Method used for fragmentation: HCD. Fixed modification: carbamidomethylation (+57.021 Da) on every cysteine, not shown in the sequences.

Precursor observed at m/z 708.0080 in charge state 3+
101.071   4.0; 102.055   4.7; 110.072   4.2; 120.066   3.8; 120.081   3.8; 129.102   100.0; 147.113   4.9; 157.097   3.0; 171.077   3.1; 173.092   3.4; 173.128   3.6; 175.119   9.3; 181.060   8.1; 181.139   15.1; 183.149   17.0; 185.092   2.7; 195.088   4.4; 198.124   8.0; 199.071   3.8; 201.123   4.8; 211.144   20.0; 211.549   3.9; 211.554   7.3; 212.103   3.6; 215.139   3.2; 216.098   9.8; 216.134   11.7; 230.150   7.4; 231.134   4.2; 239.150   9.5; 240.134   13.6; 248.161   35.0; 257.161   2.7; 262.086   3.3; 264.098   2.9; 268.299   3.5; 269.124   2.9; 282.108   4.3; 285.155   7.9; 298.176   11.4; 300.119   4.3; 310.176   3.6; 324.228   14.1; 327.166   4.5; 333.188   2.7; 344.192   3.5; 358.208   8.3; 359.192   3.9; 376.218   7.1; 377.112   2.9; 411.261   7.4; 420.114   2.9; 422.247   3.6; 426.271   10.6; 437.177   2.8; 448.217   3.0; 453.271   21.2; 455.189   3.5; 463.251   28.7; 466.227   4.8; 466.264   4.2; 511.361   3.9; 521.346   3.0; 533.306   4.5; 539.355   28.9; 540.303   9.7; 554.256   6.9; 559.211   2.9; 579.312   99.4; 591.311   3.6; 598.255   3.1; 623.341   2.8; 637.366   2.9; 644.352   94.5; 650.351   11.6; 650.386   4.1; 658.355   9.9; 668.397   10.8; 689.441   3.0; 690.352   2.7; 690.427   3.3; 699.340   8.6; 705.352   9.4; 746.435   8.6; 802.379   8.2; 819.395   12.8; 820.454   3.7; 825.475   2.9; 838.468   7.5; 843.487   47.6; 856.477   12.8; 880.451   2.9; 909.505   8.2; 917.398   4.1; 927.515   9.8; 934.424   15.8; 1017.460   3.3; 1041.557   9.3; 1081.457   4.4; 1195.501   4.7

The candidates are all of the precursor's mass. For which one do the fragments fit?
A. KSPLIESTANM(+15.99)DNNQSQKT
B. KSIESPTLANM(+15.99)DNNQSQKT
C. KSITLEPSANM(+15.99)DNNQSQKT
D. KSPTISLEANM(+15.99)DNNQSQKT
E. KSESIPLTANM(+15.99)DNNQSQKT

Choice A, KSPLIESTANM(+15.99)DNNQSQKT. Matched b and y ions by option: 19 for A, 15 for B, 15 for C, 16 for D and 16 for E.

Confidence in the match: high
Peak assignments: immonium Q at 101.071 | y1-H2O at 102.055 | y1 at 120.066 | b3(2+) at 157.097 | b2-H2O at 198.124 | b2 at 216.134 | y2-H2O at 230.150 | y2-NH3 at 231.134 | y2 at 248.161 | int SPL at 298.176 | int PLI at 324.228 | int SQK at 344.192 | y3-H2O at 358.208 | y3-NH3 at 359.192 | y3 at 376.218 | int NM(+15.99)D at 377.112 | int SPLI at 411.261 | b4 at 426.271 | int PLIE at 453.271 | y4 at 463.251 | a5 at 511.361 | b5-H2O at 521.346 | b5 at 539.355 | int PLIES at 540.303 | y5 at 591.311 | y10(2+) at 598.255 | b6-H2O at 650.386 | b6 at 668.397 | y6 at 705.352 | y7 at 819.395 | b8-H2O at 838.468 | b8 at 856.477 | b9-H2O at 909.505 | y8-NH3 at 917.398 | b9 at 927.515 | y8 at 934.424 | y9-CH4SO at 1017.460 | b10 at 1041.557 | y9 at 1081.457 | y10 at 1195.501